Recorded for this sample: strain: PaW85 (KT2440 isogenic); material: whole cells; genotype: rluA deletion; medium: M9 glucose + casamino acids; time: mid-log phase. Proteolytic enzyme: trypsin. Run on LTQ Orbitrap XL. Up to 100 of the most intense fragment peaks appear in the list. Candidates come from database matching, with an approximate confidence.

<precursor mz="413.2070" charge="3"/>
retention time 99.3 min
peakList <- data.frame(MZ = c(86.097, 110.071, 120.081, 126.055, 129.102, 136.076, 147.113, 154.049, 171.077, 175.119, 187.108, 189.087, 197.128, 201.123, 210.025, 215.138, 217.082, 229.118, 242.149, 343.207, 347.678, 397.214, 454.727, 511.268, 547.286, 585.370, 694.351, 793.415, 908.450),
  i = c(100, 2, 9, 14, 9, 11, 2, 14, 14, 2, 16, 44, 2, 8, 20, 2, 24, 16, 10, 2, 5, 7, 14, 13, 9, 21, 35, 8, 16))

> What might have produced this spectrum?
1) SEIDVFDREK - near certain

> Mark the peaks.
147.113 (y1), 547.286 (y4), 694.351 (y5), 347.678 (y5^2), 793.415 (y6), 397.214 (y6^2), 908.450 (y7), 454.727 (y7^2), 511.268 (y8^2), 217.082 (b2), 129.102 (y1-H2O), 189.087 (a2), 201.123 (internal ID-CO), 229.118 (internal ID), 86.097 (imm(L/I)), 120.081 (imm(F))

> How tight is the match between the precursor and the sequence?
Calc. m/z 413.2068, error +0.4 ppm.